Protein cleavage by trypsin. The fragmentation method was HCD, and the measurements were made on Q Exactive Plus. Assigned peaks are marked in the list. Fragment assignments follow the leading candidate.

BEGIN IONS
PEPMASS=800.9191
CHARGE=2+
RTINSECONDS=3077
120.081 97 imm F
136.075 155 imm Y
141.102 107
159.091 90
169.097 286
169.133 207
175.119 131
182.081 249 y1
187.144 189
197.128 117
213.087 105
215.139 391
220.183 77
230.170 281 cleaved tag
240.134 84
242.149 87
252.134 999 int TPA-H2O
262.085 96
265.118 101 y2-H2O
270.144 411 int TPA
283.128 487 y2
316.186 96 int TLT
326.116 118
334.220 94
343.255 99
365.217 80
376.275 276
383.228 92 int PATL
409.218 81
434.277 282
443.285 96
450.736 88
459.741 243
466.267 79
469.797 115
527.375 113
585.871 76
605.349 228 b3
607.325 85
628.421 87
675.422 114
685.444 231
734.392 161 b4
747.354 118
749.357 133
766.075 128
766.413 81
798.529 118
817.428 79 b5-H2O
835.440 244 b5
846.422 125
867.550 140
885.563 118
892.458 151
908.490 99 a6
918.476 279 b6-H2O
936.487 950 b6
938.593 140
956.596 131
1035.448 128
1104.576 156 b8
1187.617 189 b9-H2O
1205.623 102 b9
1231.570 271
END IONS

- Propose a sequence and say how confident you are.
  [TMT6plex]-FLDETTPATLTY, 0.99

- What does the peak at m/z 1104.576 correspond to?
  m/z 1104.576: b8, the first 8 residues (FLDETTPA), charge 1+.

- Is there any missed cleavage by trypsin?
  None present.

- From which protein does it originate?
  Sorbosone dehydrogenase family protein (E8L03_02330, A0ABX6NDK2), residues 353 to 364; number of other genes with the same peptide: 1.